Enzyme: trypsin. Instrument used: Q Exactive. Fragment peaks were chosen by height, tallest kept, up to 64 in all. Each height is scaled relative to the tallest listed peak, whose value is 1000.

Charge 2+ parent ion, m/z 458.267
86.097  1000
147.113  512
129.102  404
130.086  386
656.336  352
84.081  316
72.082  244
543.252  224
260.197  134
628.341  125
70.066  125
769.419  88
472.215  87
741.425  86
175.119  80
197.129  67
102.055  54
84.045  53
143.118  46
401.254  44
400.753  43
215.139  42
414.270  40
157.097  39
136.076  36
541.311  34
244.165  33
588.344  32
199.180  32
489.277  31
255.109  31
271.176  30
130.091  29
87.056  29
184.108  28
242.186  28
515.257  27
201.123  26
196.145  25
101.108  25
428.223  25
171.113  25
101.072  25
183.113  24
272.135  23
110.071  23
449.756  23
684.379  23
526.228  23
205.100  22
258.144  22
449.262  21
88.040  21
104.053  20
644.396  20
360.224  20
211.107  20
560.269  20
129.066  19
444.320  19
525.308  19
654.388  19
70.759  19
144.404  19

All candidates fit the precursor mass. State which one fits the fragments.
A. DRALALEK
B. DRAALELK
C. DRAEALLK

It is C, DRAEALLK. Match counts for b and y ions: 5 for A, 7 for B and 10 for C.

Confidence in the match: 95%
Fragment assignments: 84.045 is imm(E-H2O); 84.081 is imm(K-NH3); 86.097 is imm(L/I); 88.040 is a1; 101.108 is imm(K); 102.055 is imm(E); 129.102 is y1-H2O; 130.086 is y1-NH3; 147.113 is y1; 242.186 is y2-H2O; 255.109 is b2-NH3; 260.197 is y2; 272.135 is b2; 400.753 is y7++; 401.254 is y7++ isotope; 428.223 is internal-RAEA; 444.320 is y4; 449.262 is precursor-H2O++; 449.756 is precursor-NH3++; 472.215 is b4; 515.257 is a5; 526.228 is b5-NH3; 543.252 is b5; 628.341 is a6; 644.396 is y6; 656.336 is b6; 741.425 is a7; 769.419 is b7